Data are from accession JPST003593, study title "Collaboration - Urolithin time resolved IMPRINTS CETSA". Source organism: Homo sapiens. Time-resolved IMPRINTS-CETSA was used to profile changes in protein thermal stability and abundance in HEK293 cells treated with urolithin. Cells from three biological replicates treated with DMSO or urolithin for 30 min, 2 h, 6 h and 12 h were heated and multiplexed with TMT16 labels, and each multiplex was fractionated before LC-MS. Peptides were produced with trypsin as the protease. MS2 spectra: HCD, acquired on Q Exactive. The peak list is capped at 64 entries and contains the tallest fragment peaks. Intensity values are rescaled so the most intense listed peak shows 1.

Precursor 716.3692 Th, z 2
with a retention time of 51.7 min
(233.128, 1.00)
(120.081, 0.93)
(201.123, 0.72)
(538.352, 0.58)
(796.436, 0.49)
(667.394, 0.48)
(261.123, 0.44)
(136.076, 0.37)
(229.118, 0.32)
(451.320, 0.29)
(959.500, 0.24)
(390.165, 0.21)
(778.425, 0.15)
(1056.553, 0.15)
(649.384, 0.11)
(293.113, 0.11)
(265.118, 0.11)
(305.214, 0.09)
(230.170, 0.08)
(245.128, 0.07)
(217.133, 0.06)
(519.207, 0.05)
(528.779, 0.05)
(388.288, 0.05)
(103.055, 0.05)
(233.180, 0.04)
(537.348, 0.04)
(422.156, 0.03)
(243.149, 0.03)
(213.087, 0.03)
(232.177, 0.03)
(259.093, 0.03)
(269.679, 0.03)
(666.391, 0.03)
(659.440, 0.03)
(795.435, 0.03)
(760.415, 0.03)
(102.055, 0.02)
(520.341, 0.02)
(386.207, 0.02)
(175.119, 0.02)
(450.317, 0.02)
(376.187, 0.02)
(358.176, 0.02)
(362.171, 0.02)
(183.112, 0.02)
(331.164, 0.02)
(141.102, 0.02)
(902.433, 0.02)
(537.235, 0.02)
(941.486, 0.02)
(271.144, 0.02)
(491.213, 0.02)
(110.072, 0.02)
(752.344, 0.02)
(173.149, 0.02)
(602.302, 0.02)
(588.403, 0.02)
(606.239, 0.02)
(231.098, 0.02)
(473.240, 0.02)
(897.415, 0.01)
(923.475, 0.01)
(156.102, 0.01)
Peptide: DLFPYEESK[TMTpro]
Chance of being right: 0.99
Modified residues: a TMTpro tag on K9; Chemical formula: C60[13C]7H99N11[15N]2O21; Calculated monoisotopic mass: 1430.7254 Da; Precursor error: -1.1 ppm; Explained intensity: 90%; Backbone bonds with an ion: 7 of 8; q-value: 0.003; Measured neutral mass: 1430.724 Da
Peak labels:
102.055  Imm-E
120.081  Imm-F
136.076  Imm-Y
201.123  a2
217.133  FP-28 internal
229.118  b2
231.098  EE-28 internal
233.128  PY-28 internal
245.128  FP internal
259.093  EE internal
261.123  PY internal
265.118  YE-28 internal
293.113  YE internal
305.214  intact tag
358.176  b3-18
376.187  b3
390.165  PYE internal
422.156  YEE internal
451.320  y1
473.240  b4
519.207  PYEE internal
520.341  y2-18
528.779  y6^2+
537.235  FPYE internal
538.352  y2
606.239  PYEES internal
649.384  y3-18
667.394  y3
778.425  y4-18
796.436  y4
941.486  y5-18
959.500  y5
1056.553  y6